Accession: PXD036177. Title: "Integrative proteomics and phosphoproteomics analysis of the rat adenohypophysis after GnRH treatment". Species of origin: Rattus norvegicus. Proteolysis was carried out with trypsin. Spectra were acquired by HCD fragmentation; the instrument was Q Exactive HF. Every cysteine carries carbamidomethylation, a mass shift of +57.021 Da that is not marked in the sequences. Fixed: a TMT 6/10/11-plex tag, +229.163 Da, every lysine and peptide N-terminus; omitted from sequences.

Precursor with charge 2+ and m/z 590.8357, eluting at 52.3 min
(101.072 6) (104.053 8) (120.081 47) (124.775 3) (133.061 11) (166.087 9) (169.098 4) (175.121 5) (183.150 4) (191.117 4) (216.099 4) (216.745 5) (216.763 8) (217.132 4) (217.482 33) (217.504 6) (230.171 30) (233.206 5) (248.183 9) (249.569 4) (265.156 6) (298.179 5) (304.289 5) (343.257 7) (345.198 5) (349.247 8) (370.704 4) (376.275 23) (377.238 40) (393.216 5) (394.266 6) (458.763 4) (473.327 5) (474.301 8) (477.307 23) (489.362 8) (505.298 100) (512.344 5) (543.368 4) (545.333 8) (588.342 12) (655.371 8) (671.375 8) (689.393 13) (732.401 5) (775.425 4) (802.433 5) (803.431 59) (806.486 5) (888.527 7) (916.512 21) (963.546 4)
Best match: LMNTNLVF (99%)
Modifications: only the fixed ones
Chemical formula: C51[13C]4H90N11[15N]O14S
Precursor mass error: +3.7 ppm
Share of listed intensity explained: 37%
Backbone bonds with an ion: 7 of 7
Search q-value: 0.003
Source protein: Voltage-dependent calcium channel subunit alpha-2/delta-1 (Cacna2d1, P54290)
Protein positions: 996-1003
Protein's organism: Rattus norvegicus
Measured neutral mass: 1179.657 Da
Residues the ladder does not order: none
Fragment ions:
  104.053 immonium M
  120.081 immonium F
  166.087 y_1
  230.171 tag ion
  265.156 y_2
  343.257 b_1
  474.301 b_2
  588.342 b_3
  671.375 b_4-H2O
  689.393 b_4
  803.431 b_5
  888.527 a_6
  916.512 b_6